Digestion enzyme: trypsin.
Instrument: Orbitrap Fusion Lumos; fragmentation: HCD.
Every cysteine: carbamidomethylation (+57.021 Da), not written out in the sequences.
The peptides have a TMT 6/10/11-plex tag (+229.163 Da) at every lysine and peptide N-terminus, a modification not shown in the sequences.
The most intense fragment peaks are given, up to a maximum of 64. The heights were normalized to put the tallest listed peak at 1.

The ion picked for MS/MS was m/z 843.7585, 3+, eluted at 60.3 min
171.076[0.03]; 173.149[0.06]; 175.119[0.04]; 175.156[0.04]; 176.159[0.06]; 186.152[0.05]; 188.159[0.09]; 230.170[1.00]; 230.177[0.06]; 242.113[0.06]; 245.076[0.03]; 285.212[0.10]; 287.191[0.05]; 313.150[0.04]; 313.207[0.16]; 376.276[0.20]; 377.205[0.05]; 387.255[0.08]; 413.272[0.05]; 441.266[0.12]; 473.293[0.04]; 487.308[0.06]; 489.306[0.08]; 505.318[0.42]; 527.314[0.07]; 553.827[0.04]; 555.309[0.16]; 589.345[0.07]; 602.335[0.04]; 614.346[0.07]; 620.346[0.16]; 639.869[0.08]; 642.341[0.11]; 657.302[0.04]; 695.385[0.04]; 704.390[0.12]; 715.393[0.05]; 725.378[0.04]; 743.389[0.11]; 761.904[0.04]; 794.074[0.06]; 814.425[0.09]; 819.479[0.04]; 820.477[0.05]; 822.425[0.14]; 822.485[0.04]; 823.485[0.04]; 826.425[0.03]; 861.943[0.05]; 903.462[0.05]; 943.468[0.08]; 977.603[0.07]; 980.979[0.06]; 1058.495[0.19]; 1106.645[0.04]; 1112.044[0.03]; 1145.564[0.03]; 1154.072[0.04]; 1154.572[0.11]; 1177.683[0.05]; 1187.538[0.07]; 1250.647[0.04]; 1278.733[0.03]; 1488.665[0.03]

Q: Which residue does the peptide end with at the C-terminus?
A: Lysine, written K.

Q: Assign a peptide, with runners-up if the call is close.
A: M[Oxidation]QNSTAEDETAEKDEK
Confidence: very high

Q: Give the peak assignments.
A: 230.170 = cleaved tag | 505.318 = y2 | 376.276 = y1 | 1058.495 = b8-64 | 555.309 = b3-64 | 620.346 = y3 | 822.425 = precursor-64^3+ | 441.266 = b2-64 | 704.390 = y8^2+ | 642.341 = b4-64 | 743.389 = b5-64 | 814.425 = b6-64 | 639.869 = y7^2+ | 943.468 = b7-64 | 489.306 = y4^2+ | 589.345 = y6^2+ | 1187.538 = b9-64 | 977.603 = y4 | 487.308 = y2-18 | 861.943 = y11^2+ | 903.462 = y12-18^2+ | 377.205 = b1 | 1177.683 = y6 | 761.904 = y9^2+ | 553.827 = y5^2+ | 1106.645 = y5 | 695.385 = y8-18^2+ | 602.335 = y3-18 | 1278.733 = y7 | 826.425 = y10^2+ | 1488.665 = b12-64

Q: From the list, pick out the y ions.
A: y1, y2, y3, y4, y5, y6, y7, y8, y9, y10 and y11.

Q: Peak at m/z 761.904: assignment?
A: That's y9^2+ at m/z 761.904, in other words the last 9 residues (DETAEKDEK), charge 2+.